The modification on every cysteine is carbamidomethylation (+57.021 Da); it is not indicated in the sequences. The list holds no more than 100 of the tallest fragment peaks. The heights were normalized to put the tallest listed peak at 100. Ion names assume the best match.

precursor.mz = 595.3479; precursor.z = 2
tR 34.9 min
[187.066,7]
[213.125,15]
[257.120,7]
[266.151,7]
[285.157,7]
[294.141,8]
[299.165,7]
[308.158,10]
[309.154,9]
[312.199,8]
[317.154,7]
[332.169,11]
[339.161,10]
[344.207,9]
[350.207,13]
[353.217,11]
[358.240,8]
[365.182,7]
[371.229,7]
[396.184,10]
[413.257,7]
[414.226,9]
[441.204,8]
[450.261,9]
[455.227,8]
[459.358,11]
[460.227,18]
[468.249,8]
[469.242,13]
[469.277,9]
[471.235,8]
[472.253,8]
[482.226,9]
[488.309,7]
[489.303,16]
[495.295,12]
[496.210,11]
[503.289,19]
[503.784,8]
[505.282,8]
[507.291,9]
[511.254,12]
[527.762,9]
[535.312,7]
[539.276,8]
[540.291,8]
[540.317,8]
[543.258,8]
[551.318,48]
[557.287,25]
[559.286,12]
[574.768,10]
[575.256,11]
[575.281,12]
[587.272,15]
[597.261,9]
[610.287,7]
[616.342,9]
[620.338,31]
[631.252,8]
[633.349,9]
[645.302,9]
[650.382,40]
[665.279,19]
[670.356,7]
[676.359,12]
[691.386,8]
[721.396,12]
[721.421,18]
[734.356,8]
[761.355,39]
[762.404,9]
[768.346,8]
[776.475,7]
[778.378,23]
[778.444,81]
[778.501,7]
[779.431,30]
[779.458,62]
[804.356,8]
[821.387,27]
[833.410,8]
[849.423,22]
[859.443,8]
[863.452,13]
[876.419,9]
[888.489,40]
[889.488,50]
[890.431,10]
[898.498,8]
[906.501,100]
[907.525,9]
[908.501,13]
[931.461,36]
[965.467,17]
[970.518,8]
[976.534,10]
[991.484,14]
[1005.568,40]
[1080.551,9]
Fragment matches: y9 = 906.501; y8 = 778.444; y5 = 551.318; y9-H2O = 888.489; y10 = 1005.568; y6 = 650.382; y10^2+ = 503.289; y7 = 721.421; b5 = 469.277; b6 = 540.317; internal VQG = 285.157
Best match: ALVQGAVGFVTK - secure, 99%
Molecular formula: C55H92N14O15
Bond coverage: 6 of 11
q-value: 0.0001
Taxon: Caulobacter vibrioides
Observed mass: 1188.681 Da

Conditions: The sample originates from Caulobacter vibrioides NA1000. Conditions of this sample: strain: NA1000; medium: PYE. Enzyme: trypsin. Data were collected on timsTOF Pro.